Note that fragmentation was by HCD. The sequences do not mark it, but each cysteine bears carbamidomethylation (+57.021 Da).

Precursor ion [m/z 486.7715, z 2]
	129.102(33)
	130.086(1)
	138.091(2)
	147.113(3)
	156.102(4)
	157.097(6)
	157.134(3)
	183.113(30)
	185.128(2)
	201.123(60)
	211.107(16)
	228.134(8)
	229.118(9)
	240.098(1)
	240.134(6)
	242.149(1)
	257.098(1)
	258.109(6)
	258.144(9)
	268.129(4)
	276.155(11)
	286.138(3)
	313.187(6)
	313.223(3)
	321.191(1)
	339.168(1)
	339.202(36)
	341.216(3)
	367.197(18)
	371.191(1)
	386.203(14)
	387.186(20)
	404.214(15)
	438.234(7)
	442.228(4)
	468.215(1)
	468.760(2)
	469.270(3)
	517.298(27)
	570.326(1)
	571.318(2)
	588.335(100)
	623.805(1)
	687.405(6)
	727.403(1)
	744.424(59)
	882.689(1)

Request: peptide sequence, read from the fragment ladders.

Precursor (2+) at m/z 486.7715: neutral mass 971.528 Da.

Series: y; read from: C-terminus; start: water plus a proton (19.018):
y1 147.113: +128.095 = K
y2 276.155: +129.042 = E
y3 404.214: +128.059 = Q
y4 517.298: +113.084 = L/I
y5 588.335: +71.037 = A
y6 687.405: +99.070 = V
y7 744.424: +57.019 = G
Remainder from the last y ion to MH+: 228.11 = a gap that could be D + L/I, or E + V, or M + P

b series, read from the N-terminus, beginning at a proton (1.007):
b2 229.118: +228.111 = a gap that could be D + L/I, or E + V, or M + P
b3 286.138: +57.020 = G

These singly charged ions give only part of the sequence: <gap 228.111>GVALQEK. Read L as L or I.

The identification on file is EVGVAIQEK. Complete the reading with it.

The gap of 228.111 is EV, calculated 228.111.
The whole peptide comes to 971.529 Da, against 971.528 measured.

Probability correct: 0.99
Annotated peaks:
147.11 → y1
276.16 → y2
404.21 → y3
517.30 → y4
588.34 → y5
687.41 → y6
744.42 → y7
229.12 → b2
286.14 → b3
129.10 → y1-H2O
130.09 → y1-NH3
386.20 → y3-H2O
387.19 → y3-NH3
570.33 → y5-H2O
727.40 → y7-NH3
211.11 → b2-H2O
268.13 → b3-H2O
367.20 → b4-H2O
438.23 → b5-H2O
201.12 → a2
258.14 → a3
157.10 → int. VG
157.13 → int. AI-CO
185.13 → int. AI
228.13 → int. GVA
240.10 → int. QE-H2O
242.15 → int. IQ
258.11 → int. QE
313.19 → int. AIQ
341.22 → int. GVAI
371.19 → int. IQE
442.23 → int. AIQE